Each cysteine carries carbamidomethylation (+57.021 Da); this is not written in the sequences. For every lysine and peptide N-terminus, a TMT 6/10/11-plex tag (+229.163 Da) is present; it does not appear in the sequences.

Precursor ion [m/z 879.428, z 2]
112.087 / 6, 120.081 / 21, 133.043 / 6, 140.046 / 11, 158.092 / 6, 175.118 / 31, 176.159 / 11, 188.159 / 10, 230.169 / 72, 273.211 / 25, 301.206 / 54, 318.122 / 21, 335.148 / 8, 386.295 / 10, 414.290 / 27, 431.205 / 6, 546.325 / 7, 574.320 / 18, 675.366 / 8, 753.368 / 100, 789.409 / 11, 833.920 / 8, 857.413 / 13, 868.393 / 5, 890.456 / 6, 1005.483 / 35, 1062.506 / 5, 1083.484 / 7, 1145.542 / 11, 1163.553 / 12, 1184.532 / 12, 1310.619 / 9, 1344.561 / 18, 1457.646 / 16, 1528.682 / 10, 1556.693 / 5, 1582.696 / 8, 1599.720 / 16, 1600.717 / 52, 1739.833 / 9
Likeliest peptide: ALCTNTDGTFICR (almost certain)
Formula: C70[13C]4H121N20[15N]O24S2 | Calculated mass: 1756.8439 Da | Share of listed intensity explained: 79% | Species: Nematostella vectensis | Observed mass: 1756.841 Da | Specificity: one end was not made by the enzyme
Assigned peaks:
112.087 / 6 [immonium R-17], 120.081 / 21 [immonium F], 133.043 / 6 [immonium C(cam)], 140.046 / 11 [unassigned], 158.092 / 6 [y1-17], 175.118 / 31 [y1], 176.159 / 11 [unassigned], 188.159 / 10 [unassigned], 230.169 / 72 [cleaved tag], 273.211 / 25 [a1], 301.206 / 54 [b1], 318.122 / 21 [y2-17], 335.148 / 8 [y2], 386.295 / 10 [a2], 414.290 / 27 [b2], 431.205 / 6 [y3-17], 546.325 / 7 [a3], 574.320 / 18 [b3], 675.366 / 8 [b4], 753.368 / 100 [y6], 789.409 / 11 [b5], 833.920 / 8 [unassigned], 857.413 / 13 [unassigned], 868.393 / 5 [y7], 890.456 / 6 [b6], 1005.483 / 35 [b7], 1062.506 / 5 [b8], 1083.484 / 7 [y9], 1145.542 / 11 [b9-18], 1163.553 / 12 [b9], 1184.532 / 12 [y10], 1310.619 / 9 [b10], 1344.561 / 18 [y11], 1457.646 / 16 [y12], 1528.682 / 10 [unassigned], 1556.693 / 5 [unassigned], 1582.696 / 8 [unassigned], 1599.720 / 16 [unassigned], 1600.717 / 52 [unassigned], 1739.833 / 9 [unassigned]

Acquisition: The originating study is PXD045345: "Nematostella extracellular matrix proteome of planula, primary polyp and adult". Material from Nematostella vectensis was analysed. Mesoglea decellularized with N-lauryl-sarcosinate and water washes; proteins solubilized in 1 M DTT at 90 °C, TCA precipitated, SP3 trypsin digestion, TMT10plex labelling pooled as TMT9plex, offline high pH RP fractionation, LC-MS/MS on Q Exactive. Experimental condition: material: decellularized mesoglea (extracellular matrix). The digestion used trypsin. The instrument was Q Exactive.